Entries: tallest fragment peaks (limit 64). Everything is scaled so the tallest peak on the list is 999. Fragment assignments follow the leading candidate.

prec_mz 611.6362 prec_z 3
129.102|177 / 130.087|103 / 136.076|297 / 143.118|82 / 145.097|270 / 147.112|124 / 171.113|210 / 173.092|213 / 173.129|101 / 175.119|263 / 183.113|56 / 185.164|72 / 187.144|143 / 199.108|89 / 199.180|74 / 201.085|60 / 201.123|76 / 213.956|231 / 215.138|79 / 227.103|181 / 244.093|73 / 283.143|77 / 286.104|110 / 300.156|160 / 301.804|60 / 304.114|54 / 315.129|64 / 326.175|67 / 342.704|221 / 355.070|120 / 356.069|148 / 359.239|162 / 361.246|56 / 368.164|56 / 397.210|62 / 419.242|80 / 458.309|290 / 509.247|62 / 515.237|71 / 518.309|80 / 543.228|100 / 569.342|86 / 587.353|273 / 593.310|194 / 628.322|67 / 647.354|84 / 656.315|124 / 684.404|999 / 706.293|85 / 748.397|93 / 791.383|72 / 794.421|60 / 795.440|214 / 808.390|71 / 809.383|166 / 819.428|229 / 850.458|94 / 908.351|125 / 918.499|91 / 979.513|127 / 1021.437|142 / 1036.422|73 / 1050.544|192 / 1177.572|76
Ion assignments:
| m/z | ion |
|---|---|
| 175.119 | y1 +R |
| 359.239 | y3 +AL |
| 458.309 | y4 +V |
| 587.353 | y5 +E |
| 684.404 | y6 +P |
| 342.704 | y6^2 |
| 1177.572 | y10 |
| 171.113 | b2 +IG |
| 509.247 | b5 +SNH |
| 656.315 | b6 +F |
| 1021.437 | b9 +YSD |
| 569.342 | y5-18 |
| 795.440 | y7-17 |
| 143.118 | a2 |
| 628.322 | a6 |
| 300.156 | internal-EVA |
| 397.210 | internal-PEVA |
| 136.076 | immonium Y |
Best candidate: IGSNHFYSDQPEVALR (99%)
Modifications: none; Theoretical neutral mass: 1831.8853 Da; Precursor mass error: +0.8 ppm; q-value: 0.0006; From protein: Tetratricopeptide repeat protein 8 (Ttc8, Q8VD72); Cleavage: one end was not made by the enzyme

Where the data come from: Organisms in this study: Bos taurus and Mus musculus. Recorded for this sample: material: retina serial section; section number: 3. Proteins were digested with trypsin. MS instrument: Q Exactive HF | fragmentation: HCD.